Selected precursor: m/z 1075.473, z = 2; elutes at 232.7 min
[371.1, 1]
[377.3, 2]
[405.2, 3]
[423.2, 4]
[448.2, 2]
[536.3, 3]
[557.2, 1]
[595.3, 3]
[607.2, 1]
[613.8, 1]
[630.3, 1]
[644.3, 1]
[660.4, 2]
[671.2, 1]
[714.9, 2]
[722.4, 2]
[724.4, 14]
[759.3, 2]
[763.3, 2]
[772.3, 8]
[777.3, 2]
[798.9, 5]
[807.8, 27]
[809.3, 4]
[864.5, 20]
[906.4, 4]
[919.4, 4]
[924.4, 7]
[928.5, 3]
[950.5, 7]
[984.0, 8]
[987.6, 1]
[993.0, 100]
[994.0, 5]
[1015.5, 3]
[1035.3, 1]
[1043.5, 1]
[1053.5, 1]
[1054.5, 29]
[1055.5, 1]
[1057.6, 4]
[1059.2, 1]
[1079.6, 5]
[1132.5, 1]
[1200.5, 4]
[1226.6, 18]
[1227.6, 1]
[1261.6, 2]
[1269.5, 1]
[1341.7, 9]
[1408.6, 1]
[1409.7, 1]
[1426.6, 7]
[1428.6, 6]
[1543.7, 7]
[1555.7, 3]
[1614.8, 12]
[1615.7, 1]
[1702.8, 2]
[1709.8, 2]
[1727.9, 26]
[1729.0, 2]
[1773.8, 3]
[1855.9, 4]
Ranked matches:
1) (+229.16)-FAM(+15.99)EPEEFDSDALQEF: 99%
Formula: C93[13C]4H137N18[15N]O34S; Explained intensity: 70%; Cleavages seen: 13 of 15; Organism: Rattus norvegicus; Specificity: one end was not made by the enzyme
Fragment ions: 993.0 = b15++; 1054.5 = y9-NH3; 1727.9 = b13; 1226.6 = b8; 724.4 = b4; 1614.8 = b12; 1341.7 = b9; 1426.6 = y12; 950.5 = b6; 1543.7 = b11; 924.4 = y8; 1428.6 = b10; 1079.6 = b7; 809.3 = y7; 423.2 = y3; 906.4 = y8-H2O; 1200.5 = y10; 1855.9 = b14; 595.3 = b3; 405.2 = y3-H2O; 1555.7 = y13; 1773.8 = y15; 536.3 = y4; 1709.8 = b13-H2O; 1729.0 = b13 iso1; 377.3 = b1; 1227.6 = b8 iso1; 1055.5 = y9-NH3 iso1; 1615.7 = b12 iso1

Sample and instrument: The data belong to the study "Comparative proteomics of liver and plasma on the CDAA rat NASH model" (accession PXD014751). Sample source (organism): Rattus norvegicus. Sample conditions: strain: Han Wistar (RjHan:WI); time: 12 weeks on diet; diet: CDAA and CSAA animals mixed in one TMT plex. The protein sample was treated with trypsin for digestion. MS2 spectra: CID, acquired on Orbitrap Fusion Lumos. Fragment tolerance: 0.5 m/z.